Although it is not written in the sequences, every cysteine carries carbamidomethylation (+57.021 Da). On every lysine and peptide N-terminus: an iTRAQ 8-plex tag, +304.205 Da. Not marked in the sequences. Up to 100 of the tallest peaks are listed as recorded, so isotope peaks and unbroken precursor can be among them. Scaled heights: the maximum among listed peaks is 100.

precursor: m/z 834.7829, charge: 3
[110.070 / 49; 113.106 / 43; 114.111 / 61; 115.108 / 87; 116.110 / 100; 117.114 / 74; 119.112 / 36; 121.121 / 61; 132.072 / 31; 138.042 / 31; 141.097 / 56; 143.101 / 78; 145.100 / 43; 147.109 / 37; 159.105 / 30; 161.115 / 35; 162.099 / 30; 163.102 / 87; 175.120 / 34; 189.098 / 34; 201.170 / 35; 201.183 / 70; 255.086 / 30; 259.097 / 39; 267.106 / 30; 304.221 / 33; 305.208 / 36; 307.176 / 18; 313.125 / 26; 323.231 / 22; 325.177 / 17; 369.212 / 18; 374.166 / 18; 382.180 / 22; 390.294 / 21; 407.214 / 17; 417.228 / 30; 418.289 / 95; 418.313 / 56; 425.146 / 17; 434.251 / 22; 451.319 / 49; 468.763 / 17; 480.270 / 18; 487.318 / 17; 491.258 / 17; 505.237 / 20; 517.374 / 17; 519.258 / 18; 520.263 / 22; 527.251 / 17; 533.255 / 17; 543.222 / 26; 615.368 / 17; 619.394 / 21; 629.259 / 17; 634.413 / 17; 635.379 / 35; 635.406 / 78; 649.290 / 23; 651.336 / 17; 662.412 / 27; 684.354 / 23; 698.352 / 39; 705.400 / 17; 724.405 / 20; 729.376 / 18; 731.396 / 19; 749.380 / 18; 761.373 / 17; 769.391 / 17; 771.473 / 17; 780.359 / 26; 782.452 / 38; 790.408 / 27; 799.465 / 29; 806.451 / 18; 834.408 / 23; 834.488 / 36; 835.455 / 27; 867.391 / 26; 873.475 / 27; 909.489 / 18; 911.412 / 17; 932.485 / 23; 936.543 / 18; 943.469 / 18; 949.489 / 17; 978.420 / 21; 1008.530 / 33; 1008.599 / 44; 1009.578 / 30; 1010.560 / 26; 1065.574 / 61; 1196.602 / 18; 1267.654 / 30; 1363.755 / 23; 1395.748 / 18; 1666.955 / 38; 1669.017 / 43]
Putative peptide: IPFHHEMAQVPEFPSK
Confidence: 99%
Competing matches: nothing close
Molecular formula: C102[13C]14H176N28[15N]2O29S
Calculated mass: 2501.3351 Da
Precursor mass error: -3.3 ppm
Intensity explained: 35%
Precursor neutral mass: 2501.327 Da
Order not fixed by the main ion series: P2-F3, V10-E12, P14-S15
Explained peaks: 110.070 -> imm H; 113.106 -> reporter ion; 114.111 -> reporter ion; 115.108 -> reporter ion; 116.110 -> reporter ion; 117.114 -> reporter ion; 119.112 -> reporter ion; 121.121 -> reporter ion; 305.208 -> cleaved tag; 374.166 -> internal-PEF; 390.294 -> a1; 418.289 -> b1; 451.319 -> y1; 468.763 -> b5++; 634.413 -> a3; 635.406 -> y3; 662.412 -> b3; 698.352 -> b9++; 771.473 -> a4; 782.452 -> y4; 799.465 -> b4; 936.543 -> b5; 1065.574 -> b6; 1196.602 -> b7; 1267.654 -> b8

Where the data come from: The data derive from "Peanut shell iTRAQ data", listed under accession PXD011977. In terms of species, the sample is from Arachis hypogaea. Conditions of this sample: run type: fraction series; material: shell; extract: high-pH reversed-phase peptide fraction; itraq channels: mixed treatment conditions. Proteins were cut into peptides with trypsin. Spectrometer: TripleTOF 5600.